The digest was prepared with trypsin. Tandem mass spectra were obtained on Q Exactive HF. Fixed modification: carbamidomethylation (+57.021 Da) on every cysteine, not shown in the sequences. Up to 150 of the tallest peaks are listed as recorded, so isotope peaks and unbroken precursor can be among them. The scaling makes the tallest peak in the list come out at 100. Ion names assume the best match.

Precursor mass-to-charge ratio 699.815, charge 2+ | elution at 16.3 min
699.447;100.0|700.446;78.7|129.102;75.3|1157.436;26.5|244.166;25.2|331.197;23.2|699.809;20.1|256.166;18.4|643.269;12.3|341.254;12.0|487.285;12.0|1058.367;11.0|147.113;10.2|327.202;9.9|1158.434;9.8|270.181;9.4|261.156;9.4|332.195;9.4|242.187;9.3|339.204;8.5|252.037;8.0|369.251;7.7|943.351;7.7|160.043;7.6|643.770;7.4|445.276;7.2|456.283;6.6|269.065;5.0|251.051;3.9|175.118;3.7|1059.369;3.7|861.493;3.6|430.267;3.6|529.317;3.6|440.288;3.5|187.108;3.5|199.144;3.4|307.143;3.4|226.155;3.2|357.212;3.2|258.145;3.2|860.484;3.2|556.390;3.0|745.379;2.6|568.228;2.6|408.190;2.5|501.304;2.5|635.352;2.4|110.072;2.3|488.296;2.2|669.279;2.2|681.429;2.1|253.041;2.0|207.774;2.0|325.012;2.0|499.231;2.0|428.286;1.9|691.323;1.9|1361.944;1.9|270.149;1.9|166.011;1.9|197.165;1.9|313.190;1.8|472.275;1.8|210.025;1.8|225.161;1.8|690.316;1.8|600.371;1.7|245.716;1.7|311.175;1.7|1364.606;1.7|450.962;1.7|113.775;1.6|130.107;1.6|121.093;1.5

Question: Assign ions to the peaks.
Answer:
147.113  y1 +K
307.143  y2 +C
408.190  y3 +T
568.228  y4 +C
669.279  y5 +T
943.351  y7 +CN
1058.367  y8 +D
1157.436  y9 +V
643.269  y10++ +K
242.187  b2 +IK
341.254  b3 +V
456.283  b4 +D
129.102  y1-H2O
225.161  b2-NH3
428.286  a4
699.809  parent++
130.107  y1-H2O isotope
643.770  y10++ isotope
1059.369  y8 isotope
1158.434  y9 isotope

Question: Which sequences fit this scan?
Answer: IKVDCNTCTCK (firm)

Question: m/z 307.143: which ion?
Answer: That peak, m/z 307.143, is y2: the last 2 residues (CK), charge 1+.

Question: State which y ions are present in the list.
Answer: y1, y2, y3, y4, y5, y7, y8, y9 and y10.

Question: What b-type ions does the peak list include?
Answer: b2, b3 and b4.

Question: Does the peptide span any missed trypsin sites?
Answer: The count is 1, after K2.